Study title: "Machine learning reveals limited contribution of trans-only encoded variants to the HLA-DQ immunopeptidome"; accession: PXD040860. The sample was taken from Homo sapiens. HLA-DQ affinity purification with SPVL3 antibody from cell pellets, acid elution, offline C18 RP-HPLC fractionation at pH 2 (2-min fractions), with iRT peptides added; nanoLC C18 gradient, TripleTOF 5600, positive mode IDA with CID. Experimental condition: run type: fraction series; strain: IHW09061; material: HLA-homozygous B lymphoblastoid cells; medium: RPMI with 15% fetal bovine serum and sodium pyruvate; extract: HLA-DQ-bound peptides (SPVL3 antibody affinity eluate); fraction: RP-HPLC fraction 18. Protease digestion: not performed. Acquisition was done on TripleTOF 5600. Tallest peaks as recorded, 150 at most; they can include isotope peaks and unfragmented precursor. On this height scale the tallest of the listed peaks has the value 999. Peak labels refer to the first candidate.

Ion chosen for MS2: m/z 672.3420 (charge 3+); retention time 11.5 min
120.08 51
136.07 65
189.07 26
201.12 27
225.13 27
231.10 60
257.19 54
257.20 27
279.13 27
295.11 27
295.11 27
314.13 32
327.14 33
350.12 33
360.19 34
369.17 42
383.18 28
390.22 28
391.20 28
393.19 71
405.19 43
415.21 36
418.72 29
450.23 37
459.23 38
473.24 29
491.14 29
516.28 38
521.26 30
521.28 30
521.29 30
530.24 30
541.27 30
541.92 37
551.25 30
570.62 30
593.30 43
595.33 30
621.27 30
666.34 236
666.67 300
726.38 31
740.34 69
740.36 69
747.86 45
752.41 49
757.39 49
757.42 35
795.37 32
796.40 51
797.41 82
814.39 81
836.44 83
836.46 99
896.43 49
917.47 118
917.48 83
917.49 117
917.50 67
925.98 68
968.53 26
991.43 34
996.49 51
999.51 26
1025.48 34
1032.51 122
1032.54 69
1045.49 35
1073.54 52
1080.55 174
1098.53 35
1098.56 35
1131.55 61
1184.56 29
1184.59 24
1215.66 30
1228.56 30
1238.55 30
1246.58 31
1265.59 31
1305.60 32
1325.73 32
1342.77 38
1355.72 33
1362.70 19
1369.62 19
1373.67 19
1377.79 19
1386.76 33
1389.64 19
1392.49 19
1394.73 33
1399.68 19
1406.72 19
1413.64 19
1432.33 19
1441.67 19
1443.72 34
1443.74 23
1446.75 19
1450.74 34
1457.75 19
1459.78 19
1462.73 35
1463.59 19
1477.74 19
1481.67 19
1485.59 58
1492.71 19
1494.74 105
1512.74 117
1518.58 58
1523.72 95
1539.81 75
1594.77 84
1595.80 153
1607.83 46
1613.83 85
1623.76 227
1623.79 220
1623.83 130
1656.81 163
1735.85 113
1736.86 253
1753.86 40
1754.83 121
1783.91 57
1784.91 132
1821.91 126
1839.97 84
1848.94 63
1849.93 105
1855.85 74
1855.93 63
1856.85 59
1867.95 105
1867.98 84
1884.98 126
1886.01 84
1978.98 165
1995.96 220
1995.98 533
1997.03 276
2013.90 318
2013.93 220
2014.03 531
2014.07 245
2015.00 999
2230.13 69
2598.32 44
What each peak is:
- y8+, 917.47
- y8++, 459.23
- y9+, 1032.51
- y12+, 1443.72
- y14+, 1656.81
- y15+, 1784.91
- y16+, 1886.01
- b2+, 231.10
- b6++, 360.19
- b9+, 1098.53
- b10++, 593.30
- b13+, 1512.74
- b15+, 1754.83
- b16+, 1867.95
- y8-H2O++, 450.23
- b9-H2O+, 1080.55
- b9-NH3++, 541.27
- b13-H2O+, 1494.74
- b13-H2O++, 747.86
- b14-H2O+, 1623.76
- b15-H2O+, 1736.86
- b16-H2O+, 1849.93
- b16-NH3++, 925.98
- a16+, 1839.97
- prec-H2O+++, 666.34
- prec+, 2015.00
- internal SNGR, 415.21
- Imm-F, 120.08
- Imm-Y, 136.07
- prec-H2O+++ iso1, 666.67
Possible sequences:
1. ETKGRFYTDSNGREILE (prob. 0.99)
PTMs: none; Formula: C86H135N25O31; Intensity explained: 34%; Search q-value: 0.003; Species: Homo sapiens; Precursor neutral mass: 2014.004 Da